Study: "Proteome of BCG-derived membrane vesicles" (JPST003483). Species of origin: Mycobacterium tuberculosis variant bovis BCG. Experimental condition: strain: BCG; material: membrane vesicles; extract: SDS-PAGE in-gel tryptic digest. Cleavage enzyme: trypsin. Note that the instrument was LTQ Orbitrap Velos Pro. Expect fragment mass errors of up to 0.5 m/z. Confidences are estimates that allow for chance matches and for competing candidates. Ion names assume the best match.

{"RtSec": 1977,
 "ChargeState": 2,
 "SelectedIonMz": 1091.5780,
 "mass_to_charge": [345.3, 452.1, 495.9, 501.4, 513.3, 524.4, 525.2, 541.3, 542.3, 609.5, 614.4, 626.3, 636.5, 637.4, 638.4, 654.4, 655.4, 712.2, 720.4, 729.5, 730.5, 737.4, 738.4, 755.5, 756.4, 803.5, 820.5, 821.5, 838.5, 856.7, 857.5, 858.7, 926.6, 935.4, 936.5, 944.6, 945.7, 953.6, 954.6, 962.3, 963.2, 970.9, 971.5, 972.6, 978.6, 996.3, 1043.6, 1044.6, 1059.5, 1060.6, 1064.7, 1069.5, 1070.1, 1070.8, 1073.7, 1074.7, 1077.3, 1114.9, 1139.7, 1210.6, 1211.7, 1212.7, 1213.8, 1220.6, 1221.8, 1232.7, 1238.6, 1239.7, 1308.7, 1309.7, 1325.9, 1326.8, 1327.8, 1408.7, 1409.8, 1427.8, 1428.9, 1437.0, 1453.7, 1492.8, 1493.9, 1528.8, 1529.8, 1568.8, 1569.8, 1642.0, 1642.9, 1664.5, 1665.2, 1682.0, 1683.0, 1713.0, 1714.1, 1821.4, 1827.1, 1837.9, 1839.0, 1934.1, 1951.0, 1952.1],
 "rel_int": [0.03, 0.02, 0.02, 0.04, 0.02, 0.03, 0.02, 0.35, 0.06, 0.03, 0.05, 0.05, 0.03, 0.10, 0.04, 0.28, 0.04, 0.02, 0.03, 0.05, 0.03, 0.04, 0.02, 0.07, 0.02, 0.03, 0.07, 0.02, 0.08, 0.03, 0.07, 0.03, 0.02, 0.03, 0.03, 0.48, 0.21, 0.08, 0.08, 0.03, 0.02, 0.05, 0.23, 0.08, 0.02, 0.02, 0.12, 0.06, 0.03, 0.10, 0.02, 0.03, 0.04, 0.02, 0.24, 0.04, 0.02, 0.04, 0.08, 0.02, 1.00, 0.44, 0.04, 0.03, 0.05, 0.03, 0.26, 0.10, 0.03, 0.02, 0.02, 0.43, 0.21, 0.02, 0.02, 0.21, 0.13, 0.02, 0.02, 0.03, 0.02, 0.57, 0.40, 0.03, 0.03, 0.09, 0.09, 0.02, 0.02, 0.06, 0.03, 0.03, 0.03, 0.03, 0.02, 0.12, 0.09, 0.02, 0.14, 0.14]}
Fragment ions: 345.3 -> y3 +IGR, 501.4 -> y5 +GV, 614.4 -> y6 +L, 729.5 -> y7 +D, 857.5 -> y8 +Q, 944.6 -> y9 +S, 1043.6 -> y10 +V, 1211.7 -> y12 +PA, 1326.8 -> y13 +D, 1427.8 -> y14 +T, 1528.8 -> y15 +T, 1642.0 -> y16 +I, 1713.0 -> y17 +A, 1827.1 -> y18 +N, 541.3 -> b5, 654.4 -> b6 +I, 755.5 -> b7 +T, 971.5 -> b9 +TD, 1139.7 -> b11 +PA, 1238.6 -> b12 +V, 1325.9 -> b13 +S, 1453.7 -> b14 +Q, 1568.8 -> b15 +D, 1682.0 -> b16 +L, 1837.9 -> b18 +GV, 1951.0 -> b19 +I, 1409.8 -> y14-H2O, 524.4 -> b5-NH3, 636.5 -> b6-H2O, 637.4 -> b6-NH3, 737.4 -> b7-H2O, 838.5 -> b8-H2O, 953.6 -> b9-H2O, 1220.6 -> b12-H2O, 1221.8 -> b12-NH3, 1934.1 -> b19-NH3, 513.3 -> a5, 626.3 -> a6, 542.3 -> b5 isotope, 638.4 -> b6-NH3 isotope, 655.4 -> b6 isotope, 756.4 -> b7 isotope, 858.7 -> y8 isotope, 945.7 -> y9 isotope, 972.6 -> b9 isotope, 1044.6 -> y10 isotope, 1212.7 -> y12 isotope, 1239.7 -> b12 isotope, 1327.8 -> y13 isotope, 1428.9 -> y14 isotope, 1529.8 -> y15 isotope, 1569.8 -> b15 isotope, 1642.9 -> y16 isotope, 1683.0 -> b16 isotope, 1714.1 -> y17 isotope, 1839.0 -> b18 isotope, 1952.1 -> b19 isotope
Ranking:
* [Carbamidomethyl]-LANNAITTDPAVSQDLGVIGR: low, 60%
* something unlisted: low, 40%
Precursor neutral mass: 2181.141 Da